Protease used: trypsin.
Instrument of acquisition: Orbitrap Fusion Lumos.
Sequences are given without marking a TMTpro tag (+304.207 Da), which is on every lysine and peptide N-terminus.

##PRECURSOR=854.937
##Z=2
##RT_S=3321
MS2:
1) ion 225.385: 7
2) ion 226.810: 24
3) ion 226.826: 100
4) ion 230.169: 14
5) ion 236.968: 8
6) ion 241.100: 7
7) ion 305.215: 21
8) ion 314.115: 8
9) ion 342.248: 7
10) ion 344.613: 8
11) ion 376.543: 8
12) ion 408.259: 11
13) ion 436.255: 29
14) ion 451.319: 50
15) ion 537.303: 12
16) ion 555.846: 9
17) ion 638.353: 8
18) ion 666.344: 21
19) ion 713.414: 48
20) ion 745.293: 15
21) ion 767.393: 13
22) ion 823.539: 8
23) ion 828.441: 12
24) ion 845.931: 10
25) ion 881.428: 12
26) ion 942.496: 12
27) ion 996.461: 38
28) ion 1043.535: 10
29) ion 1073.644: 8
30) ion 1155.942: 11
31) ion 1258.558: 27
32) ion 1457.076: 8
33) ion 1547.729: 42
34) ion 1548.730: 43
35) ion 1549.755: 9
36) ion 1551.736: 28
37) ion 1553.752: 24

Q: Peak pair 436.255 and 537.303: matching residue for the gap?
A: They sit 101.048 apart, and that matches threonine (T) (residue mass 101.048).

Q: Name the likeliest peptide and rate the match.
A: MTETGGN(deam)FDK
Confidence: very strong

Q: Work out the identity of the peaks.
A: whole tag = 305.215 | a1 = 408.259 | b1 = 436.255 | y1 = 451.319 | b2 = 537.303 | a3 = 638.353 | b3 = 666.344 | y3 = 713.414 | b4 = 767.393 | y4 = 828.441 | prec-H2O++ = 845.931 | b6 = 881.428 | b7 = 996.461 | y7 = 1043.535 | b9 = 1258.558

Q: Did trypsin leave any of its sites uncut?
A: No site was missed.

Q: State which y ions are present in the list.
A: y1, y3, y4 and y7.